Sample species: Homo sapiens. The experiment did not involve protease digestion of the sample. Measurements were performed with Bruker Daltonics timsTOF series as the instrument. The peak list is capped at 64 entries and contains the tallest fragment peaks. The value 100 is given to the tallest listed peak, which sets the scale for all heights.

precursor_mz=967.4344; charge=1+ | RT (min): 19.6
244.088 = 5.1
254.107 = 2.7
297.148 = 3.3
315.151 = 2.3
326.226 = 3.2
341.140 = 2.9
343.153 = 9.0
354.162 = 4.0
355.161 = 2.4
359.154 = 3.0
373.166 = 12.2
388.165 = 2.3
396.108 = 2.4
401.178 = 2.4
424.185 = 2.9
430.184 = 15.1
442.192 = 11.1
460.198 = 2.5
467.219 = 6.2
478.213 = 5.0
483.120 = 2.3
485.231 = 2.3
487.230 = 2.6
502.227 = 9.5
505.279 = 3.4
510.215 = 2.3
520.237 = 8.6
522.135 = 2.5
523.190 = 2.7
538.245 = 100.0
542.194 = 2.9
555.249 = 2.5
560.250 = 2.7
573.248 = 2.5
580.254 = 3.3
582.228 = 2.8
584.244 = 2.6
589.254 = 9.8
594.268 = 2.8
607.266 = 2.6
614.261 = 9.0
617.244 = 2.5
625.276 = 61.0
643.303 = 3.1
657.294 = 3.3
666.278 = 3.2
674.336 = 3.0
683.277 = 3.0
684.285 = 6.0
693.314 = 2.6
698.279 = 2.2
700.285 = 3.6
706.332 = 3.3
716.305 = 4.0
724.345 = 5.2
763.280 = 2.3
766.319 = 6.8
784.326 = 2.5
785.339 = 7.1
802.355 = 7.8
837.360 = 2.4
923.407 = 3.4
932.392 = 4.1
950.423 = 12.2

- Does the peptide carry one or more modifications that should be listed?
  No, there is none to report.

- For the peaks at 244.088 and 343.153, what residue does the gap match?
  The spacing of 99.065 matches valine (V), whose residue mass is 99.068.

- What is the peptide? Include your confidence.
  1) DQVSPSSTF 99%

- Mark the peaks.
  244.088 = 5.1 b2
254.107 = 2.7 none
297.148 = 3.3 none
315.151 = 2.3 a3
326.226 = 3.2 none
341.140 = 2.9 none
343.153 = 9.0 b3
354.162 = 4.0 y3
355.161 = 2.4 none
359.154 = 3.0 internal-SPSS
373.166 = 12.2 internal-PSST
388.165 = 2.3 none
396.108 = 2.4 none
401.178 = 2.4 none
424.185 = 2.9 none
430.184 = 15.1 b4
442.192 = 11.1 none
460.198 = 2.5 none
467.219 = 6.2 none
478.213 = 5.0 none
483.120 = 2.3 none
485.231 = 2.3 none
487.230 = 2.6 none
502.227 = 9.5 none
505.279 = 3.4 none
510.215 = 2.3 b5-17
520.237 = 8.6 y5-18
522.135 = 2.5 none
523.190 = 2.7 none
538.245 = 100.0 y5
542.194 = 2.9 none
555.249 = 2.5 none
560.250 = 2.7 none
573.248 = 2.5 none
580.254 = 3.3 none
582.228 = 2.8 none
584.244 = 2.6 none
589.254 = 9.8 none
594.268 = 2.8 none
607.266 = 2.6 y6-18
614.261 = 9.0 b6
617.244 = 2.5 none
625.276 = 61.0 y6
643.303 = 3.1 none
657.294 = 3.3 none
666.278 = 3.2 none
674.336 = 3.0 none
683.277 = 3.0 b7-18
684.285 = 6.0 b7-17
693.314 = 2.6 none
698.279 = 2.2 none
700.285 = 3.6 none
706.332 = 3.3 y7-18
716.305 = 4.0 none
724.345 = 5.2 y7
763.280 = 2.3 none
766.319 = 6.8 none
784.326 = 2.5 b8-18
785.339 = 7.1 b8-17
802.355 = 7.8 b8
837.360 = 2.4 none
923.407 = 3.4 none
932.392 = 4.1 none
950.423 = 12.2 precursor-17

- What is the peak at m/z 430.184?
  The ion observed at m/z 430.184 is b4. It represents the first 4 residues (DQVS), charge 1+.

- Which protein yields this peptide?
  Beta-arrestin-2 (ARRB2, P32121), residues 261 to 269.

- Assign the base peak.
  mz=538.245; ion=y5; description=the last 5 residues (PSSTF), charge 1+

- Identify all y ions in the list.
  y3, y5, y6 and y7.